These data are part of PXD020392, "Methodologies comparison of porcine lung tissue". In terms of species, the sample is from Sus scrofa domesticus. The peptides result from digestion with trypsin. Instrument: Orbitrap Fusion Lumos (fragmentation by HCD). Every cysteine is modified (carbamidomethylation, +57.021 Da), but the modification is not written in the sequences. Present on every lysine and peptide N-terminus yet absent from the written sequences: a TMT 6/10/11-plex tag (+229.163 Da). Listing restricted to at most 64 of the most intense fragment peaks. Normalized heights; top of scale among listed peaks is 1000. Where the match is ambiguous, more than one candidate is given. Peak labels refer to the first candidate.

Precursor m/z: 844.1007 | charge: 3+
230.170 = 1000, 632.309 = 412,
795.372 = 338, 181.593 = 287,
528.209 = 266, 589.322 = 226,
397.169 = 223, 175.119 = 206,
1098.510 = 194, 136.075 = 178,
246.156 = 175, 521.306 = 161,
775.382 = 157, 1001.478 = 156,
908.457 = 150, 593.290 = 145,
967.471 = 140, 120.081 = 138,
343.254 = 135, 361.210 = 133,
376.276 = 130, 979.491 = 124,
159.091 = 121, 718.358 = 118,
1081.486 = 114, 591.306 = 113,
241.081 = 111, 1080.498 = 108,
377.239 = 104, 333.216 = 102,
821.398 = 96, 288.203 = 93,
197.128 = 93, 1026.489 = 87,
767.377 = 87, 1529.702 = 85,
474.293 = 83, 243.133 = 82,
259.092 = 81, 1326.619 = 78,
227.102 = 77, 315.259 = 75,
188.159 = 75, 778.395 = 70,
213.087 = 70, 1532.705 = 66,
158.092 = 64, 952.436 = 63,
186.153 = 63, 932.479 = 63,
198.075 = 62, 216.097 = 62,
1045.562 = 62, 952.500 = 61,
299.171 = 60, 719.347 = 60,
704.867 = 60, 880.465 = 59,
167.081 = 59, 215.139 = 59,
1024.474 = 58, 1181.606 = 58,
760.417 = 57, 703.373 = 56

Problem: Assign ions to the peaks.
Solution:
* 175.119 = y1 +R
* 246.156 = y2 +A
* 703.373 = y7
* 932.479 = y9 +TQ
* 1045.562 = y10 +L
* 377.239 = b1 +F
* 474.293 = b2 +P
* 718.358 = b4 +ED
* 775.382 = b5 +G
* 1001.478 = b7 +PE
* 158.092 = y1-NH3
* 120.081 = immonium F
* 230.170 = cleaved tag

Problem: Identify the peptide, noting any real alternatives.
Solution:
  FPEDGPELEEILTQLASADAR (prob. 0.99)

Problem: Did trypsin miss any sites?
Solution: No missed cleavages.

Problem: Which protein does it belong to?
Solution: Dipeptidyl peptidase 3 (A0A8D1RQQ5), residues 725 to 745; the same sequence is also encoded elsewhere (other genes: 10).

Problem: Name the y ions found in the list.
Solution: y1, y2, y7, y9 and y10.